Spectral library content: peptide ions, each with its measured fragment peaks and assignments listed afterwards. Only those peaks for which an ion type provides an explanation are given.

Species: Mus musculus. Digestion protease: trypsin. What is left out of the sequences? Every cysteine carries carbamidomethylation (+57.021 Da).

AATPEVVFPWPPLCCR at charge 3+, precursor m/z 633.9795
102.055,35 immonium E;
115.087,66 a2;
120.081,421 immonium F;
125.071,40 b2-H2O;
143.081,114 b2;
159.091,301 immonium W;
171.112,34 internal TP-CO;
175.119,97 y1;
199.108,95 internal TP;
227.103,152 internal PE;
244.129,102 b3;
256.144,101 internal PW-CO;
284.139,197 internal PW;
326.170,200 internal PEV;
353.162,190 y5^2;
401.688,729 y6^2;
425.239,103 internal PEVV;
431.207,46 internal FPW;
495.178,55 y3;
551.276,32 b6-H2O;
572.309,117 internal PEVVF;
608.266,82 y4;
650.352,76 b7-H2O;
668.357,61 b7;
705.316,752 y5;
785.346,85 y6-NH3;
797.420,161 b8-H2O;
802.369,999 y6;
815.425,42 b8;
988.441,41 y7;
1085.500,208 y8;
1232.569,51 y9
Confidence: 99%